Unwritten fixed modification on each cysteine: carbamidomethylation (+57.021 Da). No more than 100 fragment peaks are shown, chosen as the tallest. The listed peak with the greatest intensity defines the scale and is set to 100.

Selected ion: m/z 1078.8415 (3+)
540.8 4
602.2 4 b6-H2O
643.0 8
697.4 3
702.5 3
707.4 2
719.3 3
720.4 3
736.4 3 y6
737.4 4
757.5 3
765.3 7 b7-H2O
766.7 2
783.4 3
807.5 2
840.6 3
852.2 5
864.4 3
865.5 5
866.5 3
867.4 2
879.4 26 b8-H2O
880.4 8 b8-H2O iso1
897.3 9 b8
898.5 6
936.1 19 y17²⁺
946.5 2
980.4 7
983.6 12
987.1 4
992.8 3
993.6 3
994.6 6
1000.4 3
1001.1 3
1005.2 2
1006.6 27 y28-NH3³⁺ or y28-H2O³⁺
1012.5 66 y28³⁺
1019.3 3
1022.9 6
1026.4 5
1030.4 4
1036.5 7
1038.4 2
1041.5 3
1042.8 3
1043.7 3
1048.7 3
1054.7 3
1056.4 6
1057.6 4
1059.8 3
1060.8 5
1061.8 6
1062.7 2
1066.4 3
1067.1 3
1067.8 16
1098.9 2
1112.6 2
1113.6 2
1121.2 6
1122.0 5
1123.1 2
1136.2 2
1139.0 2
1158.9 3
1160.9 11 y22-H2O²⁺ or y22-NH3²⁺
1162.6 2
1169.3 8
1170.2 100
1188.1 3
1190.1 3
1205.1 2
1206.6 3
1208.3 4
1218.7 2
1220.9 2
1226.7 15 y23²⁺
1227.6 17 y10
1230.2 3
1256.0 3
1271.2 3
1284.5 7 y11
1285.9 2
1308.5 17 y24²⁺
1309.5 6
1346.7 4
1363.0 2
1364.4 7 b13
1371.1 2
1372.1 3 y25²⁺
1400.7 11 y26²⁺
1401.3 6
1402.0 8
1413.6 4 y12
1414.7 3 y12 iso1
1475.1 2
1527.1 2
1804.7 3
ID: EAPHGQYNPPTGDGSLSIEGFSKENQGVYR
Probability: 0.99
Precursor mass error: +0.4 ppm | Explained intensity: 40% | Cleavages seen: 11 of 29 | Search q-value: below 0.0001

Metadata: The sample was sourced from Mus musculus. Recorded for this sample: strain: C57BL/6J; material: soleus muscle; treatment: hypergravity. Protease for the digest: trypsin. The peptides were measured on LTQ Orbitrap Elite. The fragment scans are low resolution (about ±0.5 m/z).